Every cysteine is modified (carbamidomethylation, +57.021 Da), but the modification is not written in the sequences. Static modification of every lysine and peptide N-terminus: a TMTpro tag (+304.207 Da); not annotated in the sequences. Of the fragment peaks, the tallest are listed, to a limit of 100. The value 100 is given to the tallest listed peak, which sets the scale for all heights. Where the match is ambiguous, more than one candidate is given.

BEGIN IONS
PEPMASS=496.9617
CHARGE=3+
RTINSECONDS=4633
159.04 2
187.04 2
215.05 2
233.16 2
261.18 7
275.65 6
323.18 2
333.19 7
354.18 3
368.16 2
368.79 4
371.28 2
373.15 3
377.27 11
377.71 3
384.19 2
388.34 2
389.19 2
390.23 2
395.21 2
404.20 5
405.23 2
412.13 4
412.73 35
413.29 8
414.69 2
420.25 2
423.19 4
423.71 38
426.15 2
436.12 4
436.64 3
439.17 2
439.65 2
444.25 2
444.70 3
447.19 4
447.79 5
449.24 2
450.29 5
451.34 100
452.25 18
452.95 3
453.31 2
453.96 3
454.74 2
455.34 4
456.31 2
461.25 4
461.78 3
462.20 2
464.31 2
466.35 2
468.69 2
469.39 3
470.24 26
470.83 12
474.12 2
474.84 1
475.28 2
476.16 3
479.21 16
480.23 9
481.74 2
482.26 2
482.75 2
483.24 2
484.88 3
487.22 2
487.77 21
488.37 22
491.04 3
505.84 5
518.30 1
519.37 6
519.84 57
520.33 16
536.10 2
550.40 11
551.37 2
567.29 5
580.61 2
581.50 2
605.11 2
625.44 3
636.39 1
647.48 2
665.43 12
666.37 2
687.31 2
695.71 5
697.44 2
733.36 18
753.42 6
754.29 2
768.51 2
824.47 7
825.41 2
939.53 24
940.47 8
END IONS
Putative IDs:
* VYWADVK, probability 99%
Chemical formula: C59[13C]14H111N11[15N]4O17
Monoisotopic mass: 1487.8633 Da
Bond coverage: 5 of 6
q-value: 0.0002
Protein match: Putative secreted solute-binding protein (KY5_6176, A0A291QI87)
Protein's organism: Streptomyces formicae
Neutral mass: 1487.863 Da
Assignments: 451.34 -> y1, 519.84 -> b6^2, 412.73 -> b4^2, 470.24 -> b5^2, 939.53 -> b5, 452.25 -> y1 isotope, 665.43 -> y3, 377.27 -> b3^2, 550.40 -> y2, 940.47 -> b5 isotope, 824.47 -> b4, 753.42 -> b3, 567.29 -> b2, 368.79 -> y4^2, 666.37 -> y3 isotope, 551.37 -> y2 isotope, 825.41 -> b4 isotope, 754.29 -> b3 isotope

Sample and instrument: The analysed material came from Streptomyces formicae. Sample conditions: material: whole-cell biomass; medium: SFM agar; time: 5 days growth. Digestion enzyme: trypsin. Mass spectrometer Orbitrap Eclipse, fragmentation CID. Fragment m/z values are accurate only to about 0.5.